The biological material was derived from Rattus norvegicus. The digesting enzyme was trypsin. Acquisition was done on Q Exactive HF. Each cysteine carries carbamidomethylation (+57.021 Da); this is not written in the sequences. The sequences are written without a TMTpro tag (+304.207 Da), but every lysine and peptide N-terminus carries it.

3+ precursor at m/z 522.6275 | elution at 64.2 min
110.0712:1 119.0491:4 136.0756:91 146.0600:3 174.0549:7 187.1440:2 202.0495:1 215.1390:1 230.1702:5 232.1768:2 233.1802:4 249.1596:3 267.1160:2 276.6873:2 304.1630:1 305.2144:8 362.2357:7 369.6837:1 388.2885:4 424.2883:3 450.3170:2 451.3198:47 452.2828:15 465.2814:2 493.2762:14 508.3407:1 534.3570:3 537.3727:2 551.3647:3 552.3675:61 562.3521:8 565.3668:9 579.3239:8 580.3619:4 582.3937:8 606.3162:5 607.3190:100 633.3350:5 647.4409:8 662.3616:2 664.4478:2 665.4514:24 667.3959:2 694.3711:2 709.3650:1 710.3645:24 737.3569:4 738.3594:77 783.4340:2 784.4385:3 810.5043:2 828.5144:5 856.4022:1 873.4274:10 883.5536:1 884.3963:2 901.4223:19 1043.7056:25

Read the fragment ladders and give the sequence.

The precursor, m/z 522.6275 with charge state 3+, has neutral mass 1564.861 Da.

The y ions, taken from the C-terminus, build up from water plus a proton (19.018):
y1 451.3198: +432.3020 = K(+304.21)
y2 552.3675: +101.0477 = T
y3 665.4514: +113.0839 = L/I
y4 828.5144: +163.0630 = Y
Gap between the last y ion and the whole peptide (MH+): 737.35 = residues left unassigned

Here is the b series, read from the N-terminus and starting from a proton (1.007):
b1 362.2357: +361.2284 = G with the terminal +304.21
b2 493.2762: +131.0405 = M
b3 607.3190: +114.0428 = N
b4 738.3594: +131.0404 = M
b5 901.4223: +163.0629 = Y
From the final b ion to the full peptide (MH+, water subtracted): 646.44 = residues left unassigned

The assignment is GMNMYLTK, and calculation gives its mass as 1564.860 Da. The masses do not tell L from I, so that choice is not read from the ladders.

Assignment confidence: almost certain
Interpreted peaks: 607.3190: b3, 136.0756: imm Y, 738.3594: b4, 552.3675: y2, 451.3198: y1, 665.4514: y3, 710.3645: a4, 901.4223: b5, 493.2762: b2, 873.4274: a5, 305.2144: intact tag, 579.3239: a3, 647.4409: y3-H2O, 362.2357: b1, 828.5144: y4, 534.3570: y2-H2O, 810.5043: y4-H2O, 465.2814: a2, 187.1440: int. LT-CO, 276.6873: y2^2+, 884.3963: b5-NH3, 783.4340: parent^2+, 215.1390: int. LT